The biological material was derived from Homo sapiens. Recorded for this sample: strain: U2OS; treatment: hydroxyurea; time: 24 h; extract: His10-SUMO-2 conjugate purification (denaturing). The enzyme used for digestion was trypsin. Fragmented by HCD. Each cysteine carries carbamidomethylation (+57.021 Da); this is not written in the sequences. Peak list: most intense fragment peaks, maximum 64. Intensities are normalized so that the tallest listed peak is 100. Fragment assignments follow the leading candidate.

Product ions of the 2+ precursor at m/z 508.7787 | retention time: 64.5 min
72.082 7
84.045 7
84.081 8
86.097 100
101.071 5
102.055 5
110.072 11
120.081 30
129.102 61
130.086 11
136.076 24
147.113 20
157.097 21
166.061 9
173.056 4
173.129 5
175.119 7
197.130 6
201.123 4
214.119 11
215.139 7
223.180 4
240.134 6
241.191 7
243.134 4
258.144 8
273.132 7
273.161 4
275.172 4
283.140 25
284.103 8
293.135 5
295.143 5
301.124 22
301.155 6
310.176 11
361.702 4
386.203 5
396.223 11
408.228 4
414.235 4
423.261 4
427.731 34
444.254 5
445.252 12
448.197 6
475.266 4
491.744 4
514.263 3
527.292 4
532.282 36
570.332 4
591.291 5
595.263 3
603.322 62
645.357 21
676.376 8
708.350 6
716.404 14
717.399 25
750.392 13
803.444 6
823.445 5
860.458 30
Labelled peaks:
175.119	y1
445.252	y4
532.282	y5
603.322	y6
716.404	y7
803.444	y8
860.458	y9
157.097	b1
214.119	b2
414.235	b4
283.140	b3-H2O
396.223	b4-H2O
129.102	a1
173.129	int SL-CO
201.123	int SL
240.134	int GSL-H2O
258.144	int GSL
72.082	immonium V
86.097	immonium L/I
Likeliest peptide: [Carbamyl]-IGSLASGNVR (firm, 99%)
Modifications: carbamylation on the N-terminus
Bond coverage: 7 of 9
From protein: Activity-dependent neuroprotector homeobox protein (ADNP, Q9H2P0)
Species: Homo sapiens
Neutral mass: 1015.543 Da
Residues the ladder does not order: G7-V9